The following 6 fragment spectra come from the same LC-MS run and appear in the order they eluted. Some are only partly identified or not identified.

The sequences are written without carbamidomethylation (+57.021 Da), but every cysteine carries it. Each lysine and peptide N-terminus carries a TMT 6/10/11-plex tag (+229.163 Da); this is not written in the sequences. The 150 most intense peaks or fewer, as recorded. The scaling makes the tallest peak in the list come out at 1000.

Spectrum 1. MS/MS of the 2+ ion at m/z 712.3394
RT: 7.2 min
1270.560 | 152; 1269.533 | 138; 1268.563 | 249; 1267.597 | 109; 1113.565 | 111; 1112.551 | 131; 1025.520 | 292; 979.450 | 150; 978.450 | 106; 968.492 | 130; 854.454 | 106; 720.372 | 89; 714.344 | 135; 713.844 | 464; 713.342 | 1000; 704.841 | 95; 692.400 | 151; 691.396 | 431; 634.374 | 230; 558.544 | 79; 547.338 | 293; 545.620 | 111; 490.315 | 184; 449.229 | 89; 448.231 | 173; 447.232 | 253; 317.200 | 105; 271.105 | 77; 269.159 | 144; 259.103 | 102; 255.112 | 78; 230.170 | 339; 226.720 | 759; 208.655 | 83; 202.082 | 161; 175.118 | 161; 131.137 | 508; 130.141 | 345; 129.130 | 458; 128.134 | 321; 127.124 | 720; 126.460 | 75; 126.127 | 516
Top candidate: none found

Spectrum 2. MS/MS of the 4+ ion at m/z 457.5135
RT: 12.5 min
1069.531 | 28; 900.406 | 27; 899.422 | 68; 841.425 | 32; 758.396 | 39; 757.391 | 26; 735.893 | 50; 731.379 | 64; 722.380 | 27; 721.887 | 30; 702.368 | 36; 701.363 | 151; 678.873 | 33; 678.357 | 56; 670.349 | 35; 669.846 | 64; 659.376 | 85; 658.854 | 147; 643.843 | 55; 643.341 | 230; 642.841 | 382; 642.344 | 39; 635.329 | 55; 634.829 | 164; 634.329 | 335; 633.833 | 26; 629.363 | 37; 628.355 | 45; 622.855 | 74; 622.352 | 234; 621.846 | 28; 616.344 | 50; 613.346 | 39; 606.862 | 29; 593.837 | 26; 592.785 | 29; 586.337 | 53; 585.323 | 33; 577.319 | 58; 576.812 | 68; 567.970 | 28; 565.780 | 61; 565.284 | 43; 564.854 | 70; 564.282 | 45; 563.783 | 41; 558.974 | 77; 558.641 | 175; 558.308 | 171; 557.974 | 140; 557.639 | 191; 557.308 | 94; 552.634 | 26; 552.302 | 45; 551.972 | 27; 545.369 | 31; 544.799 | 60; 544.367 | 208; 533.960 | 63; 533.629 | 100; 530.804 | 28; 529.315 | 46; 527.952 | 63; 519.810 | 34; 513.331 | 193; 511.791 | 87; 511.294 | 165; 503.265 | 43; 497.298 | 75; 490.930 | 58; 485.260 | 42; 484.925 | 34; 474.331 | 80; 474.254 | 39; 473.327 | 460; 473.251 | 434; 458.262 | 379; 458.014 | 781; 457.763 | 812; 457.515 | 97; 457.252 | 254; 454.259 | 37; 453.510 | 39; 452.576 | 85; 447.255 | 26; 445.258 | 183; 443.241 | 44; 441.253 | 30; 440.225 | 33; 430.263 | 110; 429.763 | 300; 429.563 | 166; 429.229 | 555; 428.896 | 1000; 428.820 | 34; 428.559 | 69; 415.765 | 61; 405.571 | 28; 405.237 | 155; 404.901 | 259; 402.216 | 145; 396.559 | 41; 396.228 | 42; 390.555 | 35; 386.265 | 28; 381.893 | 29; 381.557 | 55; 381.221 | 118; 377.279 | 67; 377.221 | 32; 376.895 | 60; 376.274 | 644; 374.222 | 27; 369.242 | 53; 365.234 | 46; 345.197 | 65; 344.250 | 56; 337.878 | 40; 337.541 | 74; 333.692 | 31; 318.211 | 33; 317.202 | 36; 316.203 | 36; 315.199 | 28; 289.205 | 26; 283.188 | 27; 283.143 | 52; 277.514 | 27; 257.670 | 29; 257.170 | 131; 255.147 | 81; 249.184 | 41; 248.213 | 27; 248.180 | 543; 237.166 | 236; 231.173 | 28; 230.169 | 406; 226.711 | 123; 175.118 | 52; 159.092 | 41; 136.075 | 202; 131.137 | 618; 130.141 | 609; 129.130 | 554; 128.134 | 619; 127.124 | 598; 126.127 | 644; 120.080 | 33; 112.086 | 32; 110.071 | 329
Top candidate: unidentified

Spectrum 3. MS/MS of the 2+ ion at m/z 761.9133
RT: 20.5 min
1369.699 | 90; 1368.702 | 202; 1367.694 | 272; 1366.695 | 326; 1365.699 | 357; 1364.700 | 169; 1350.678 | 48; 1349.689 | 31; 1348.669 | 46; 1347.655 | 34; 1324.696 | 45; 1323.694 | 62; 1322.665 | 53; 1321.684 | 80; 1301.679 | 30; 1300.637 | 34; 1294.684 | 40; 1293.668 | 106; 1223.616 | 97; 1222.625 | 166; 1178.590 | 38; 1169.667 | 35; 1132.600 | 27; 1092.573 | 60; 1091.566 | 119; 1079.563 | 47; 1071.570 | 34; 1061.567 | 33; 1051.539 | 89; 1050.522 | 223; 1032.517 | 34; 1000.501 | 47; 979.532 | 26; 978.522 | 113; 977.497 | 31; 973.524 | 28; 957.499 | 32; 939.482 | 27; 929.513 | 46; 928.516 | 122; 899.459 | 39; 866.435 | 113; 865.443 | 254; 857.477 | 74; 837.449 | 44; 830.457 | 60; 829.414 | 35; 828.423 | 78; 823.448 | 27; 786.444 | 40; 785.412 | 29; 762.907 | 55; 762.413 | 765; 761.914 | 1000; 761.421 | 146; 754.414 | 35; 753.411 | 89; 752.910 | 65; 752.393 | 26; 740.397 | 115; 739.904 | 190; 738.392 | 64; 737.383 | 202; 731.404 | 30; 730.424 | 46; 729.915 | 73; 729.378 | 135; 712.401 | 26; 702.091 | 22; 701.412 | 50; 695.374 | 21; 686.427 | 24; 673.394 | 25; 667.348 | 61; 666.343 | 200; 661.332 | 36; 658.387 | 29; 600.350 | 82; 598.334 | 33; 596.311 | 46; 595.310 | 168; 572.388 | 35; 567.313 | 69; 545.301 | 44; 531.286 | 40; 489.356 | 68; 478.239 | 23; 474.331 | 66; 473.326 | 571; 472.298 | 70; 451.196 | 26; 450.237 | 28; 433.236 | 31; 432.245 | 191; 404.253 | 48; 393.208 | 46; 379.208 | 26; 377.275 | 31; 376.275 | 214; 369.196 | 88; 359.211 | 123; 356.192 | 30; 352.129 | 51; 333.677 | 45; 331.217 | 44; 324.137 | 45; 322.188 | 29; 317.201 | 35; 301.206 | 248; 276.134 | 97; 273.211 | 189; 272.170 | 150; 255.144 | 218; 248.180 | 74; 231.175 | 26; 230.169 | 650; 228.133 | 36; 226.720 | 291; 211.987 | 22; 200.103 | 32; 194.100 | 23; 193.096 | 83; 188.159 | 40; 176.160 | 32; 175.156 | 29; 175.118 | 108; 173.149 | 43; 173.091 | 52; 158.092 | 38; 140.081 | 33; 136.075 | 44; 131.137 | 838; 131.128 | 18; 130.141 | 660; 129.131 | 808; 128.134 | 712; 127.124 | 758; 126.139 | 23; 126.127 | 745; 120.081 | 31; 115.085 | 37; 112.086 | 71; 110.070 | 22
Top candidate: unassigned

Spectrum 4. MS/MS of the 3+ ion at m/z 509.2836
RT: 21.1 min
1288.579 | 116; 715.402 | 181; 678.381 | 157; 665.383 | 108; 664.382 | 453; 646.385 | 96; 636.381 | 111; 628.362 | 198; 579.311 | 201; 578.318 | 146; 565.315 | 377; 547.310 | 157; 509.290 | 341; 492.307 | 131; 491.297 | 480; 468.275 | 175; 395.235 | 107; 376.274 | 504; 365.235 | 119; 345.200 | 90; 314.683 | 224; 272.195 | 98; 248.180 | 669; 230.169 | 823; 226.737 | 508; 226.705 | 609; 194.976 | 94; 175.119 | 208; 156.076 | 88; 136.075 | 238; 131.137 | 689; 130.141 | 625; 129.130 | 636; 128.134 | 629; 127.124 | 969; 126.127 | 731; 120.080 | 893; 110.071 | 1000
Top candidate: FSTVFSHDK [confident]
Residues whose order the peaks leave open: F1-T3, F5-S6
Peaks accounted for: 110.071 is H immonium; 120.080 is F immonium; 126.127 is tag reporter; 127.124 is tag reporter; 128.134 is tag reporter; 129.130 is tag reporter; 130.141 is tag reporter; 131.137 is tag reporter; 230.169 is cleaved tag; 314.683 is y3^2; 376.274 is y1; 491.297 is y2; 492.307 is y2 13C; 509.290 is precursor^3; 547.310 is b3-H2O; 565.315 is b3; 628.362 is y3; 636.381 is a4; 664.382 is b4; 665.383 is b4 13C

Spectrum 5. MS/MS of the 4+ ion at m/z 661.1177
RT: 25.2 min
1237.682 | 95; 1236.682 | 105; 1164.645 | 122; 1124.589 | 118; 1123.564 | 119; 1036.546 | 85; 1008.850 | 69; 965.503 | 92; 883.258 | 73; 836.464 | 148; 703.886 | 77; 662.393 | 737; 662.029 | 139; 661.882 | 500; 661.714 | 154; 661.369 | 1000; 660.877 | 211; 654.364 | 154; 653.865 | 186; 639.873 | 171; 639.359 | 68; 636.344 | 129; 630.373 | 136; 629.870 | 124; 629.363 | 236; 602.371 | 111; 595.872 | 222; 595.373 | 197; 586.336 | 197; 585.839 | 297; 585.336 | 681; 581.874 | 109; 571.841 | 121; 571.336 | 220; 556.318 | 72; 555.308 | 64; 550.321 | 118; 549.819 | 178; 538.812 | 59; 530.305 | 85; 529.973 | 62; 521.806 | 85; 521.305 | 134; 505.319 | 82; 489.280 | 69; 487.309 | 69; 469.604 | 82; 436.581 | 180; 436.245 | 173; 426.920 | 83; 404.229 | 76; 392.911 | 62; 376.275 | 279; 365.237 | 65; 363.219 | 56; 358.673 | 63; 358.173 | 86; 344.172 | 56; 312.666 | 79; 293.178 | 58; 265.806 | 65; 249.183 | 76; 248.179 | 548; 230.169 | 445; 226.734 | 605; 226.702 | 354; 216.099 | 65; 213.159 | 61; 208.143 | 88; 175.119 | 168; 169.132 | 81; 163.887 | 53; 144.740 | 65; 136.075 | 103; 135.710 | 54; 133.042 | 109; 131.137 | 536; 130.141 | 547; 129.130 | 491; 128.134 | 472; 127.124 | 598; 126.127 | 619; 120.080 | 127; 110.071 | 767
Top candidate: KQPNDGAHVLSAESLANLYR [probable]
Protein's organism: Arabidopsis thaliana
Residues whose order the peaks leave open: K1-D5, V9-L10, S14-L15, A16-Y19
Peaks accounted for: 110.071 is H immonium; 126.127 is tag reporter; 127.124 is tag reporter; 128.134 is tag reporter; 129.130 is tag reporter; 130.141 is tag reporter; 131.137 is tag reporter; 136.075 is Y immonium; 175.119 is y1; 230.169 is cleaved tag; 436.245 is b8^3; 436.581 is b8^3 13C; 521.305 is b5^2; 521.806 is b5^2 13C; 549.819 is b6^2; 550.321 is b6^2 13C; 585.336 is b7^2; 585.839 is b7^2 13C; 586.336 is b7^2 13C2; 636.344 is y5; 653.865 is b8^2; 654.364 is b8^2 13C; 836.464 is y7; 965.503 is y8; 1036.546 is y9; 1123.564 is y10

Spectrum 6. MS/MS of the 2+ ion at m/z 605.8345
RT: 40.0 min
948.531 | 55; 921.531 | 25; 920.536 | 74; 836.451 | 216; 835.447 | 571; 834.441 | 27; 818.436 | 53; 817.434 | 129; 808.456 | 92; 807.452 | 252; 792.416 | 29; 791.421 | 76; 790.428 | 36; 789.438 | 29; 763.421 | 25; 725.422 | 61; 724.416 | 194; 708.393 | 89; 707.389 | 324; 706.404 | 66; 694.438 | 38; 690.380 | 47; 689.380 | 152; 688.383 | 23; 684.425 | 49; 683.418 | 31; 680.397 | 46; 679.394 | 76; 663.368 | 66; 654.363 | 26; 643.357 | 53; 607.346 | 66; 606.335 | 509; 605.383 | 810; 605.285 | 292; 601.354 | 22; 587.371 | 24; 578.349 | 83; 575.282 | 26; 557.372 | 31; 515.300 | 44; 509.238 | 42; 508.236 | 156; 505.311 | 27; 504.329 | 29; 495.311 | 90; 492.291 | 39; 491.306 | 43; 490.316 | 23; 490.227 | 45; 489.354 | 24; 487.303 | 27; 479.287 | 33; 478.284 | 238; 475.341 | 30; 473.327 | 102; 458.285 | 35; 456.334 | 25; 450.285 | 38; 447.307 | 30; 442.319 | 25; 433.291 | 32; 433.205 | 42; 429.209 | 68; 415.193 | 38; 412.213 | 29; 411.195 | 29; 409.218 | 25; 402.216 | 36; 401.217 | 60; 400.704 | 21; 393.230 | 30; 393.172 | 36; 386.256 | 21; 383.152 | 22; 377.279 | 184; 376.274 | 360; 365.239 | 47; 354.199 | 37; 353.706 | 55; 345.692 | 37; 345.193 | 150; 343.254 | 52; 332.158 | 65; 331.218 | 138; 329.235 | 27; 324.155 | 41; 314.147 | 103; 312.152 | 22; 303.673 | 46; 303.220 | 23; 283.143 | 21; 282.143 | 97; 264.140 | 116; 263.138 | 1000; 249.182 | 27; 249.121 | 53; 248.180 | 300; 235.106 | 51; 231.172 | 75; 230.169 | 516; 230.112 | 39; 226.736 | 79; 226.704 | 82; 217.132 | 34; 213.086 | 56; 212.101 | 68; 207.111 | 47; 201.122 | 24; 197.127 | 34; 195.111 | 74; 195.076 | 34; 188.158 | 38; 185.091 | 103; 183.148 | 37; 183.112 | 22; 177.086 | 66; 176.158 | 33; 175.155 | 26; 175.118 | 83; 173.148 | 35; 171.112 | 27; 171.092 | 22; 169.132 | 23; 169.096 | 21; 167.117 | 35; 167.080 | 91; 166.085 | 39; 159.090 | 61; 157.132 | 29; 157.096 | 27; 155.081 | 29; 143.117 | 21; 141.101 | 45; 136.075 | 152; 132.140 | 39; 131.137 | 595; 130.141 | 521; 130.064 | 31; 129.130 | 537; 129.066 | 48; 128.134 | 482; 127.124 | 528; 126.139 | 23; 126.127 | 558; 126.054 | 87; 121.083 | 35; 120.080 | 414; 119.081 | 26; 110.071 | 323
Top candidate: unassigned

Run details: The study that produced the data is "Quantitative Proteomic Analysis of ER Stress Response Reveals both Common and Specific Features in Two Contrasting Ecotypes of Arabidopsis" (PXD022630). The sample comes from Arabidopsis thaliana. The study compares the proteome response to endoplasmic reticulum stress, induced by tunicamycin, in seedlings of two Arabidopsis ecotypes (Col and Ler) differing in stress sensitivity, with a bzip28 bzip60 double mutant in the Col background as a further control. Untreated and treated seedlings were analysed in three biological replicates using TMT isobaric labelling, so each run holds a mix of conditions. Conditions of this sample: material: whole seedlings. Proteins were proteolysed with trypsin. Acquired on Q Exactive with HCD.